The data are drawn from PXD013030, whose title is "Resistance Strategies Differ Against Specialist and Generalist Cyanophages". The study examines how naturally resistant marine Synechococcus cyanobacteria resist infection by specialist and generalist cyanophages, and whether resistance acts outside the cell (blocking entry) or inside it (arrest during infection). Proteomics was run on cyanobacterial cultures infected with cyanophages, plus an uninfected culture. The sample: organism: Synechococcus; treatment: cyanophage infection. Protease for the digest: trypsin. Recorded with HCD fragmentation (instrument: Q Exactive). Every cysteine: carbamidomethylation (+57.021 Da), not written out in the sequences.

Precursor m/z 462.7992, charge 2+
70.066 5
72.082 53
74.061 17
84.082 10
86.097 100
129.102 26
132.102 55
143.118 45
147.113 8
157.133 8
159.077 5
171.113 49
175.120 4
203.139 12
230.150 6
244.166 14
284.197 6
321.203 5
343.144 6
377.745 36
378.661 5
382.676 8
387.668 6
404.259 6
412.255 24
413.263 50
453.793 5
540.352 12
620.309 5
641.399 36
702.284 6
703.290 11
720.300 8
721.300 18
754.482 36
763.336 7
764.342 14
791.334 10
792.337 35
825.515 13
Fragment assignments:
147.113,y1 +K
244.166,y2 +P
412.255,y4 +PA
540.352,y5 +K
641.399,y6 +T
321.203,y6 2+
754.482,y7 +L
377.745,y7 2+
825.515,y8 +A
413.263,y8 2+
171.113,b2 +VA
284.197,b3 +L
129.102,y1-H2O
404.259,y8-H2O 2+
143.118,a2
453.793,p-H2O 2+
230.150,internal-TK
70.066,Imm-P
72.082,Imm-V
74.061,Imm-T
84.082,Imm-K-NH3
86.097,Imm-L/I
Sequences that fit:
1. VALTKPAPK 99%
Modified residues: none
Molecular formula: C43H77N11O11
Monoisotopic mass: 923.5804 Da
Precursor mass error: +3.7 ppm
Share of listed intensity explained: 72%
Bond coverage: 7 of 8
Observed mass: 923.584 Da
Specificity: one end was not made by the enzyme
Order taken from the database: P6-A7